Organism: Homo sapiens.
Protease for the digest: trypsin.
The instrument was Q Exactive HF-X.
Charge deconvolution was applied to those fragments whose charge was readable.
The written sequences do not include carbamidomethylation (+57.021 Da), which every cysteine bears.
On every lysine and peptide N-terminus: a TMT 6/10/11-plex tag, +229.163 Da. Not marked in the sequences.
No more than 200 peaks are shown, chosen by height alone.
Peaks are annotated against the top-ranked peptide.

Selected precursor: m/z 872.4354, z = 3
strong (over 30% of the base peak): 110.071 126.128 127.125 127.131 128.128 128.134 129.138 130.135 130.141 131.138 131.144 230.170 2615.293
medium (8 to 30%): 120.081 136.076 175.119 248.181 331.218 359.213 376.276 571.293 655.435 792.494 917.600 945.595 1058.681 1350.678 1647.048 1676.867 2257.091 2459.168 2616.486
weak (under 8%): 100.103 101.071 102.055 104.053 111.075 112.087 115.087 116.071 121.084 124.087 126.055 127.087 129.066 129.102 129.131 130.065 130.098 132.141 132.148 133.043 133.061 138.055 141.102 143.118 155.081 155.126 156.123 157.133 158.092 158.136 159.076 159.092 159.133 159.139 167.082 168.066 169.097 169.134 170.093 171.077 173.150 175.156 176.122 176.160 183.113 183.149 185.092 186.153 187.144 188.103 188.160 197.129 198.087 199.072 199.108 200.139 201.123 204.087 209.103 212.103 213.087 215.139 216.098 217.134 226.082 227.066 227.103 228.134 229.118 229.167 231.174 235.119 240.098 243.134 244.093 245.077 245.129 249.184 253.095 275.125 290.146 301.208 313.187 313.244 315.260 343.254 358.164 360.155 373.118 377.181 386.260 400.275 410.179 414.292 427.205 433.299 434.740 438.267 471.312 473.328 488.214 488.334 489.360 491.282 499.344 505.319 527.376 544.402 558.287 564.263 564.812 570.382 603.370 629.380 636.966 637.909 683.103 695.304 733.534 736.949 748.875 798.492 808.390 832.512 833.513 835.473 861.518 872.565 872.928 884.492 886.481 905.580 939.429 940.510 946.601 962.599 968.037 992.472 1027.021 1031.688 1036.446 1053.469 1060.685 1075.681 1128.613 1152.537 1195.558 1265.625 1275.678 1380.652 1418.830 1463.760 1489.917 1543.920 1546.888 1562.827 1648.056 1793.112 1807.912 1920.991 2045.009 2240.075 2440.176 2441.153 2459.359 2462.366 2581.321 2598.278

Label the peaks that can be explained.
y1+	175.119
y2+	290.146
y3+	427.205
y4+	564.263
y5+	695.304
y6+	808.390
y7+	939.429
y8+	1053.469
y9+	1152.537
y10+	1265.625
y11+	1380.652
y14+	2045.009
y16+	2257.091
b1+	359.213
b3+	571.293
b7+	1350.678
b8+	1463.760
b9+	1562.827
b10+	1676.867
b11+	1807.912
b12+	1920.991
y1-NH3+	158.092
y3-NH3+	410.179
y8-NH3+	1036.446
y16-NH3+	2240.075
a1+	331.218
prec+	2615.293
internal PDC	373.118
internal PDCFKD	992.472
imm E	102.055
imm M	104.053
imm H	110.071
imm R-NH3	112.087
imm F	120.081
imm C(cam)	133.043
cleaved tag	230.170
reporter ion	126.128
reporter ion	127.125
reporter ion	127.131
reporter ion	128.128
reporter ion	128.134
reporter ion	129.131
reporter ion	129.138
reporter ion	130.135
reporter ion	130.141
reporter ion	131.138
reporter ion	131.144
imm H isotope	111.075
imm F isotope	121.084
reporter ion isotope	132.141
reporter ion isotope	132.148
y1+ isotope	176.122
cleaved tag isotope	231.174

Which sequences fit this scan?
EPDCFKDIVNMLMHHDR
ID confidence: very strong

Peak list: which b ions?
b1, b3, b7, b8, b9, b10, b11 and b12.

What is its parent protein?
Glycogen phosphorylase, brain form (PYGB, P11216), residues 755 to 771.